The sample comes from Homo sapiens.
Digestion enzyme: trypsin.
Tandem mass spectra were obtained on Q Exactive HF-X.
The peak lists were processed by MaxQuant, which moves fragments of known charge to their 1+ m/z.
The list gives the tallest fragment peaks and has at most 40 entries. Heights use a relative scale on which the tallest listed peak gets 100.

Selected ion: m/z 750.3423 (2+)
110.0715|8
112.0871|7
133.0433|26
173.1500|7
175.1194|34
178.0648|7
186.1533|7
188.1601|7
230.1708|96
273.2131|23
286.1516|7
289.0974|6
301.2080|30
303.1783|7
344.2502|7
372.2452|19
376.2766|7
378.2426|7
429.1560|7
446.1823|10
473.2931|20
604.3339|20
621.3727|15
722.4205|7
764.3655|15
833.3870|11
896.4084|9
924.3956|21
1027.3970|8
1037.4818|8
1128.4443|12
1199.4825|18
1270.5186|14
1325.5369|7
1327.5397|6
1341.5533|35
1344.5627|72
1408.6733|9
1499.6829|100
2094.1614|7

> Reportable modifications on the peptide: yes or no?
Yes, modified as follows: a TMT 6/10/11-plex tag on the N-terminus, carbamidomethylation on C5, carbamidomethylation on C6 and carbamidomethylation on C8.

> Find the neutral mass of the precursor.
First m/z − 1.00728, then × 2: 1498.670 Da.

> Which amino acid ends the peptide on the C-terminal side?
R = arginine.

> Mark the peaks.
mz,ion
112.0871,Imm-R-NH3
133.0433,Imm-C(cam)
175.1194,y1
230.1708,cleaved tag
273.2131,a1
286.1516,y2-NH3
301.2080,b1
303.1783,y2
344.2502,a2
372.2452,b2
446.1823,y3-NH3
473.2931,b3
604.3339,b4
764.3655,b5
924.3956,b6
1027.3970,y7
1037.4818,b7
1128.4443,y8
1199.4825,y9
1499.6829,p

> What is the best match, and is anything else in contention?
{"(tmt)-AATMC(cam)C(cam)LC(cam)QR": 0.99}

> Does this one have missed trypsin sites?
None were missed.

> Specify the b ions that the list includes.
b1, b2, b3, b4, b5, b6 and b7.

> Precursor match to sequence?
theoretical_mz=750.3431; error=-1.0 ppm.

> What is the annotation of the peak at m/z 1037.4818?
The ion observed at m/z 1037.4818 is b7. It represents the first 7 residues (AATMCCL), charge 1+.